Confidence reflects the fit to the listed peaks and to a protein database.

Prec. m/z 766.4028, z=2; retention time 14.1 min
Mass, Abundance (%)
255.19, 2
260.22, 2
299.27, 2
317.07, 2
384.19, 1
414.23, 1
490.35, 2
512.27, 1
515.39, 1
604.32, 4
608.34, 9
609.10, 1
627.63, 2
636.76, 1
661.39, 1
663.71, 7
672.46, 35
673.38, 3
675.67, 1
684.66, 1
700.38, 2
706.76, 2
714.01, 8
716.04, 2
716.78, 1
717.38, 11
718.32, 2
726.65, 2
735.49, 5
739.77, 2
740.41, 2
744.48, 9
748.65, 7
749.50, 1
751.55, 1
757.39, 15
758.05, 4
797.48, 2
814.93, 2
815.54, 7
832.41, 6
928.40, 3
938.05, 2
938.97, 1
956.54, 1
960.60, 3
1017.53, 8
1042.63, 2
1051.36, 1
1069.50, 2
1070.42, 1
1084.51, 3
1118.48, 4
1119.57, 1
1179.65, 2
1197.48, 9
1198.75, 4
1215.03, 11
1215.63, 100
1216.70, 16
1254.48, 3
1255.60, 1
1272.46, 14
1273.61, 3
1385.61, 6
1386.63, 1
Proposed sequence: TSKPTGQDINTEIK
Assignment confidence: confident, 99%
Also possible: none found
Calculated monoisotopic mass: 1530.7890 Da
Error: +1.4 ppm
Share of listed intensity explained: 69%
Bond coverage: 11 of 13
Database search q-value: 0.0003
Source protein: Leucine-rich repeat protein (FXB42_07880, A0A5D0WNV2)
Precursor neutral mass: 1530.791 Da
Ion assignments: y2 (260.22), b3 (317.07), y5 (604.32), y11(2+) (608.34), y12(2+) (672.46), y6 (717.38), y6+i (718.32), precursor-H2O(2+) (757.39), y7 (832.41), b9 (928.40), y8 (960.60), y9 (1017.53), b10 (1042.63), y10 (1118.48), y10+i (1119.57), y11-H2O (1197.48), y11 (1215.63), y11+i (1216.70), b12-H2O (1254.48), b12 (1272.46), b12+i (1273.61), b13 (1385.61), b13+i (1386.63)

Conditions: Organisms in this study: Acetobacterium wieringae and Anaerotignum neopropionicum DSM 3847. Experimental condition: strain: Acetobacterium wieringae strain JM + Anaerotignum neopropionicum DSM 3847; material: cell pellet; treatment: carbon monoxide with 20 mM acetate; medium: basal medium with 1 mM formate, 0.1 g/L yeast extract, 20 mM acetate, CO/N2/CO2 (50:30:20) headspace; time: day 4; extract: SDS lysate, in-gel trypsin digest; fraction: gel slice 1. The peptides come from proteins digested with trypsin. Instrument: LTQ Orbitrap; fragmentation: CID. Expect fragment mass errors of up to 0.5 m/z.